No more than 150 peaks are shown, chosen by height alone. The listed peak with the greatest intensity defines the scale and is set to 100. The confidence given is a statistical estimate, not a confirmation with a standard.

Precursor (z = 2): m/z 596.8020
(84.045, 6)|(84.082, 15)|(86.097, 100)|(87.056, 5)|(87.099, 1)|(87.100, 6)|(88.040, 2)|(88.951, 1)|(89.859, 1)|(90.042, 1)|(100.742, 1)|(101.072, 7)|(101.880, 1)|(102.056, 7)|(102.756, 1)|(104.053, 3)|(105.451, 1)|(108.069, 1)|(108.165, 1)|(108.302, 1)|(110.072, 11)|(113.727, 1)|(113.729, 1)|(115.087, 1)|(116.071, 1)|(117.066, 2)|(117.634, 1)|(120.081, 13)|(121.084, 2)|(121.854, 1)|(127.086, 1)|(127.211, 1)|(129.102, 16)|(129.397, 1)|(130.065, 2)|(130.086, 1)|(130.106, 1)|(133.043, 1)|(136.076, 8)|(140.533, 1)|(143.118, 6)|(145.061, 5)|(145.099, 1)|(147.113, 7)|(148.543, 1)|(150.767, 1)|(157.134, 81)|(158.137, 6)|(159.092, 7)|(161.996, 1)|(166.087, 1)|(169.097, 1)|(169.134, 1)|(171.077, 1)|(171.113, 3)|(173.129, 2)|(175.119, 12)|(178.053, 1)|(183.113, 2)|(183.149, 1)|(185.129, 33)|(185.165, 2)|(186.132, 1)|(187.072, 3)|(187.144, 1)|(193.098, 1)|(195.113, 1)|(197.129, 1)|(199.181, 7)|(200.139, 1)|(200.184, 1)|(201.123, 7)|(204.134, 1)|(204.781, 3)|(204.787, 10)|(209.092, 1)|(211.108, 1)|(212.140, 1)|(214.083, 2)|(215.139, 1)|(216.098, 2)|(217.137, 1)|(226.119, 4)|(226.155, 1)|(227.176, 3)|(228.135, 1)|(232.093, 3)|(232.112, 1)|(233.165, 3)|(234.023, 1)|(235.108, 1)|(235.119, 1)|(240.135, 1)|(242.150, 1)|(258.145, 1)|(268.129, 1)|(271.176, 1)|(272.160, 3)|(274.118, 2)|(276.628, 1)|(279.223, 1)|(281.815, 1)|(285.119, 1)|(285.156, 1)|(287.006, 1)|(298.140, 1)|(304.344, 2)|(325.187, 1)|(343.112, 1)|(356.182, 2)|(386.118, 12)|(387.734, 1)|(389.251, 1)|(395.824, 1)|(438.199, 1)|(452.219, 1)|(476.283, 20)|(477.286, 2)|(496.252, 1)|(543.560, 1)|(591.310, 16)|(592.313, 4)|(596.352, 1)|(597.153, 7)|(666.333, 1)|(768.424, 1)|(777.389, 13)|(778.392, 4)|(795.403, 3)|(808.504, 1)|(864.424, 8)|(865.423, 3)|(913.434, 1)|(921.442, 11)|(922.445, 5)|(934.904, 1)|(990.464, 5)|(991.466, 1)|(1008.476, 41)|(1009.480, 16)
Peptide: ALSGSWDSTLR
Reliability: high, 99%
Runners-up: n/a
Modified residues: none
Elemental formula: C51H81N15O18
Calculated mass: 1191.5884 Da
Precursor mass error: +0.9 ppm
Intensity explained: 64%
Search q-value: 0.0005
Observed mass: 1191.589 Da
Specificity: one end was not made by the enzyme
Ion assignments:
- Imm-L/I, 86.097
- Imm-L/I 13C, 87.099
- Imm-L/I 13C, 87.100
- Imm-D, 88.040
- internal-SG-CO, 117.066
- internal-SG, 145.061
- a2, 157.134
- a2 13C, 158.137
- Imm-W, 159.092
- internal-LS-CO, 173.129
- y1, 175.119
- internal-LS-H2O, 183.113
- b2, 185.129
- b2 13C, 186.132
- internal-TL-CO, 187.144
- internal-TL-H2O, 197.129
- internal-LS, 201.123
- internal-SGS-H2O, 214.083
- internal-TL, 215.139
- internal-SGS, 232.093
- internal-LSG-H2O, 240.135
- internal-LSG, 258.145
- y2-NH3, 271.176
- b3, 272.160
- internal-SW, 274.118
- y3, 389.251
- y8-H2O(2+), 452.219
- y4, 476.283
- y4 13C, 477.286
- y5, 591.310
- y5 13C, 592.313
- y6, 777.389
- y6 13C, 778.392
- y7, 864.424
- y7 13C, 865.423
- y8, 921.442
- y8 13C, 922.445
- y9-H2O, 990.464
- y9-H2O 13C, 991.466
- y9, 1008.476
- y9 13C, 1009.480

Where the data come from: Cleaved with trypsin. Source instrument: Q Exactive.